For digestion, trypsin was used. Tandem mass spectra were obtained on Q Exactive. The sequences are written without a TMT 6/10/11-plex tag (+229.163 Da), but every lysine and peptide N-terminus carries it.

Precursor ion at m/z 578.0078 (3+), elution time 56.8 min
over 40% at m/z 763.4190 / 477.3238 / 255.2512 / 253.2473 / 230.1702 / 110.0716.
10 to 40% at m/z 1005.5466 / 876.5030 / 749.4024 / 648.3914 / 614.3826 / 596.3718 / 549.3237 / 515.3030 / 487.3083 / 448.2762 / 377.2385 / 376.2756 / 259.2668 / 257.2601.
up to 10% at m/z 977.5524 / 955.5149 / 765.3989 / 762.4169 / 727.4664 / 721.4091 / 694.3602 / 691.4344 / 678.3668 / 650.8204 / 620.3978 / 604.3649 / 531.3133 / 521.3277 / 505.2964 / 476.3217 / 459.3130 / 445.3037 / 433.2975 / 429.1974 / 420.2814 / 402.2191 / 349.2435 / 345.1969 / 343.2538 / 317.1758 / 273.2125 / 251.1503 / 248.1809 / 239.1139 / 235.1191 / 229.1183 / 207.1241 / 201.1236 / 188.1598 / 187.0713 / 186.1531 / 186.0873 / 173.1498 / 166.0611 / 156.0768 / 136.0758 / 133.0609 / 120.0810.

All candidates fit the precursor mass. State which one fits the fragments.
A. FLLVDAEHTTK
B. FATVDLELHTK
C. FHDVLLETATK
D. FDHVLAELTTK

Candidate B, FATVDLELHTK.

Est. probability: 99%
Interpreted peaks:
y1	376.2756
y2	477.3238
y3	614.3826
y4	727.4664
b1	377.2385
b2	448.2762
b3	549.3237
b4	648.3914
b5	763.4190
b6	876.5030
b7	1005.5466
y2-H2O	459.3130
y3-H2O	596.3718
b3-H2O	531.3133
a1	349.2435
a2	420.2814
a3	521.3277
a4	620.3978
a7	977.5524
internal TV	201.1236
internal DL	229.1183
internal HT	239.1139
internal LH	251.1503
immonium H	110.0716
immonium F	120.0810
whole tag	230.1702